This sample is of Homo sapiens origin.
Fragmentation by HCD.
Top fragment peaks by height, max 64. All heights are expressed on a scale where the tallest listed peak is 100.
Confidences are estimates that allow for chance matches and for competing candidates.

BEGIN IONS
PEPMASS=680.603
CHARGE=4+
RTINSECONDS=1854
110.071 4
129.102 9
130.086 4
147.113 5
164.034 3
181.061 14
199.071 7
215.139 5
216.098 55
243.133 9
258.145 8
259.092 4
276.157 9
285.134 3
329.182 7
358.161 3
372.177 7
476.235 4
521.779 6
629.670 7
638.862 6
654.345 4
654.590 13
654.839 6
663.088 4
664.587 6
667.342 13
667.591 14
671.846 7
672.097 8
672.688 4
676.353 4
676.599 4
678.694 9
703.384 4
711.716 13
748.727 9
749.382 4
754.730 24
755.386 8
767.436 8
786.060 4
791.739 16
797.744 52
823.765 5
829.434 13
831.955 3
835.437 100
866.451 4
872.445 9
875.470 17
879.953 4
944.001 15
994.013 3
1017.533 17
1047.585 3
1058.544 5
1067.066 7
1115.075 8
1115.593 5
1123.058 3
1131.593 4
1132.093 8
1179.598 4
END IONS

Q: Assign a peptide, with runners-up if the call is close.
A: SQLEEVFHSEKETKSSRIKAEEK
Certainty: confident, 99%

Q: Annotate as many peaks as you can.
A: 147.113 y1, 276.157 y2, 476.235 y4, 1047.585 y9, 638.862 y11^2+, 703.384 y12^2+, 767.436 y13^2+, 831.955 y14^2+, 875.470 y15^2+, 944.001 y16^2+, 629.670 y16^3+, 1017.533 y17^2+, 678.694 y17^3+, 1067.066 y18^2+, 711.716 y18^3+, 1131.593 y19^2+, 754.730 y19^3+, 797.744 y20^3+, 835.437 y21^3+, 216.098 b2, 329.182 b3, 1058.544 b18^2+, 748.727 b19^3+, 129.102 y1-H2O, 130.086 y1-NH3, 258.145 y2-H2O, 199.071 b2-NH3, 676.353 precursor-NH3^4+, 215.139 int LE-CO, 243.133 int LE, 259.092 int EE, 285.134 int FH, 358.161 int EEV, 372.177 int LEE, 110.071 Imm-H, 676.599 precursor-NH3^4+ iso1, 1132.093 y19^2+ iso1

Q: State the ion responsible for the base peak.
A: The annotation at m/z 835.437 is y21^3+, which stands for the last 21 residues (LEEVFHSEKETKSSRIKAEEK), charge 3+.